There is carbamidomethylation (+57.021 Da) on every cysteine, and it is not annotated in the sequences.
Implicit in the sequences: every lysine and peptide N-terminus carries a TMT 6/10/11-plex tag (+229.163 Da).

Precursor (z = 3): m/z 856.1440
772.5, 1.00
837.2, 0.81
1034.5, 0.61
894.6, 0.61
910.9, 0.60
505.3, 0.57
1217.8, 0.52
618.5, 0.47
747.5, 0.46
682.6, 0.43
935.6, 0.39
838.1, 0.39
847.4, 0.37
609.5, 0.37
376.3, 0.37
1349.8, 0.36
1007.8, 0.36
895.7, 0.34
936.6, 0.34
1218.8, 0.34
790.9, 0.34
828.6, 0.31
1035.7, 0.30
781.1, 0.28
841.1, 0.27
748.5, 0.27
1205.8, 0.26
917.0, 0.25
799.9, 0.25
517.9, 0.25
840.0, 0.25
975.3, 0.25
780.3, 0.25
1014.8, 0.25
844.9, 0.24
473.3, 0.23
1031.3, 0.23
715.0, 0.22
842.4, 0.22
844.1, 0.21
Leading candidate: GDAVTVYVSGGNPILFELEK, probability 0.99
Chemical formula: C112[13C]8H190N24[15N]2O35; Precursor error: +0.2 ppm; Intensity explained: 65%; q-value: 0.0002; Species: Homo sapiens; Observed mass: 2565.410 Da; Stretches of unproven order: G1-A3, V4-V6, S9-N12, P13-I14
Annotation: {"376.3": "y1", "473.3": "b3", "505.3": "y2", "517.9": "b8^2", "609.5": "b11-H2O^2 or y8^2", "618.5": "y3", "747.5": "y4", "748.5": "y4 M+1", "772.5": "b6", "780.3": "b14^2", "837.2": "b15^2", "894.6": "y5", "895.7": "y5 M+1", "910.9": "b16^2", "935.6": "b7", "975.3": "b17^2", "1007.8": "y6", "1034.5": "b8", "1035.7": "b8 M+1", "1217.8": "y8", "1218.8": "y8 M+1", "1349.8": "b12"}

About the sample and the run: The biological material was derived from Homo sapiens. Protease: trypsin. Instrument and fragmentation method: Orbitrap Fusion Lumos, CID. The fragment scans are low resolution (about ±0.5 m/z).